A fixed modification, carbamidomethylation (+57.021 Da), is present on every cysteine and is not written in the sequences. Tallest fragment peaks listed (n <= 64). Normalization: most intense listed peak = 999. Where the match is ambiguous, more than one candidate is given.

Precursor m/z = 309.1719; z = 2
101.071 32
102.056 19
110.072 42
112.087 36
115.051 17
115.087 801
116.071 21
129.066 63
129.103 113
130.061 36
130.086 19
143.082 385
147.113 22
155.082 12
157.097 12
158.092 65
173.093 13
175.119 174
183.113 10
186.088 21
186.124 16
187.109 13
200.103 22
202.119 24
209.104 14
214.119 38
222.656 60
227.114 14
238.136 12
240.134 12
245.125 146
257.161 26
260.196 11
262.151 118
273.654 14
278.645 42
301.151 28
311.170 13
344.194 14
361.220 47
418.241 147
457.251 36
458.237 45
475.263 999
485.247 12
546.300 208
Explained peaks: 175.119 (y1+ +R), 262.151 (y2+ +S), 361.220 (y3+ +V), 418.241 (y4+ +G), 475.263 (y5+ +G), 238.136 (y5++), 546.300 (y6+ +A), 273.654 (y6++), 143.082 (b2+ +AA), 200.103 (b3+ +G), 158.092 (y1-NH3+), 245.125 (y2-NH3+), 344.194 (y3-NH3+), 457.251 (y5-H2O+), 458.237 (y5-NH3+), 115.087 (a2+), 101.071 (internal AG-CO), 115.051 (internal GG), 129.066 (internal AG), 129.103 (internal GV-CO), 157.097 (internal GV), 186.088 (internal AGG), 187.109 (internal VS), 214.119 (internal GGV), 301.151 (internal GGVS), 112.087 (imm. R-NH3)
Best hit: AAGGVSR (secure, 99%)
Modifications: none
Chemical formula: C24H44N10O9
Precursor error: -0.0 ppm
Share of listed intensity explained: 89%
Bonds covered: 6 of 6
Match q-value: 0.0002
Precursor neutral mass: 616.329 Da
Order taken from the database: none

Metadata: Digestion of the proteins employed trypsin. How were the spectra acquired? On Q Exactive HF, using HCD.